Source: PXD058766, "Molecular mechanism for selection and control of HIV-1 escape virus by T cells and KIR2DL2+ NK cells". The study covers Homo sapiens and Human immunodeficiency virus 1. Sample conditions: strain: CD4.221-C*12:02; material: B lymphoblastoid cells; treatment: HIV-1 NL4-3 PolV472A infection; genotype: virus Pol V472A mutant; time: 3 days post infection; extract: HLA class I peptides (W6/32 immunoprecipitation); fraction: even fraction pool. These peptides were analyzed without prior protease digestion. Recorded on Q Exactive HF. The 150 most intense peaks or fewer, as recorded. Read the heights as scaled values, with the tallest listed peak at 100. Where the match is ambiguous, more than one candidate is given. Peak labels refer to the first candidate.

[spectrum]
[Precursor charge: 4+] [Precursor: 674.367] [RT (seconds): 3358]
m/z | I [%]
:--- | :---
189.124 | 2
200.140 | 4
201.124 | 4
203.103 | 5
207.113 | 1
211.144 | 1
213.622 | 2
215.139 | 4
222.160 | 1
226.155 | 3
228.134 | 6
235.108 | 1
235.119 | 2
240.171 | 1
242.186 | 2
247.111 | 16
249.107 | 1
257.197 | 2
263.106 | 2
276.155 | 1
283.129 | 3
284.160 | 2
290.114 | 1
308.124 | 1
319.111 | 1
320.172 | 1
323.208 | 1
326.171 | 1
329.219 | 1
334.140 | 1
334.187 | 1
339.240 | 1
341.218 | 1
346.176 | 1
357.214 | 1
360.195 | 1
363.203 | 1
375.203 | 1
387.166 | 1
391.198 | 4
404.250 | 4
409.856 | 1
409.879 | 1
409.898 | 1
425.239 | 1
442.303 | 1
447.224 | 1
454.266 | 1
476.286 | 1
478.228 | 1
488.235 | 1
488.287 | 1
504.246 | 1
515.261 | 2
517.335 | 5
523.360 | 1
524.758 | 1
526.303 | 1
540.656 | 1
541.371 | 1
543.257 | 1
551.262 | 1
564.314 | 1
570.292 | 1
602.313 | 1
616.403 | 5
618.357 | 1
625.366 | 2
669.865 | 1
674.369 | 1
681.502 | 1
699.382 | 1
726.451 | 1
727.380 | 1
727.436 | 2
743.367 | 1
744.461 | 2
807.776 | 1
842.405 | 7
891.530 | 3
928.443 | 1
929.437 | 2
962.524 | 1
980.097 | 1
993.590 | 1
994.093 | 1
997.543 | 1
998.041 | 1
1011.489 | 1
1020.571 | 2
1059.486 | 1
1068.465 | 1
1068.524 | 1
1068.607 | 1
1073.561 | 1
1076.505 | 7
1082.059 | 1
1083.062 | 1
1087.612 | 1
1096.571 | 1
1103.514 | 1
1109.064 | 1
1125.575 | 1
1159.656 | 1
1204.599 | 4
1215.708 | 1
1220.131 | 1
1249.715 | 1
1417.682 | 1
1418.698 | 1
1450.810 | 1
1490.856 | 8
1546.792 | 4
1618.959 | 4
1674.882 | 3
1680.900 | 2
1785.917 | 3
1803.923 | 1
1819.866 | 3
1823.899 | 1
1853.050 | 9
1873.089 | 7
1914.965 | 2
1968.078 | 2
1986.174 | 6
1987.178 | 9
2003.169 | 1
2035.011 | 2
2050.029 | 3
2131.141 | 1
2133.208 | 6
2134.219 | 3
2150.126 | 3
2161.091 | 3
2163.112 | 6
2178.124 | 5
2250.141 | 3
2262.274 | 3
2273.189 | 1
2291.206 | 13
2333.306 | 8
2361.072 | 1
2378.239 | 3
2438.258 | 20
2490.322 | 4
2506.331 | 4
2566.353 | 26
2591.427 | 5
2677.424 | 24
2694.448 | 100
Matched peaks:
mz,ion
189.124,y2 +LG
276.155,y3 +S
404.250,y4 +K
517.335,y5 +L
616.403,y6 +V
744.461,y7 +Q
891.530,y8 +F
1020.571,y9 +E
1249.715,y11 +TK
625.366,y11++
1490.856,y13 +LQ
1618.959,y14 +K
1853.050,y16 +SF
618.357,y16+++
1968.078,y17 +D
2131.141,y18 +Y
2438.258,y21 +GSY
2566.353,y22 +K
257.197,b2 +KK
564.314,b5 +GSY
727.380,b6 +Y
842.405,b7 +D
929.437,b8 +S
1076.505,b9 +F
1204.599,b10 +K
1546.792,b13 +LQT
1674.882,b14 +K
1803.923,b15 +E
2178.124,b18 +FQV
2291.206,b19 +L
2506.331,b21 +KS
726.451,y7-H2O
727.436,y7-NH3
240.171,b2-NH3
1059.486,b9-NH3
1785.917,b15-H2O
2161.091,b18-NH3
2273.189,b19-H2O
699.382,a6
2150.126,a18
669.865,parent-H2O++++
674.369,parent++++
2694.448,parent
290.114,int GSY-H2O
308.124,int GSY
329.219,int LKS
341.218,int QVL
363.203,int SFK
375.203,int FQV
442.303,int LKSL
476.286,int SFKL
478.228,int DSFK
488.287,int FQVL
504.246,int EFQV
Likeliest peptide: KKGSYYDSFKLQTKEFQVLKSLG
Confidence: 0.99
Modified residues: none; Calculated monoisotopic mass: 2693.4429 Da; Share of listed intensity explained: 58%; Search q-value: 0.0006; From protein: Beta-galactoside alpha-2,6-sialyltransferase 1 (ST6GAL1, P15907); Taxon: Homo sapiens; Neutral mass: 2693.439 Da; Order taken from the database: G3-Y5, L11-Q12, L22-G23
Probable second peptide in the scan: LPKPPKPVSKMRMATPLLM(+15.99)QALPM (4+), giving b2 211.144, y2 247.111, b3 339.240, y3 360.195, b17 1873.089, b18 1986.174, b19 2133.208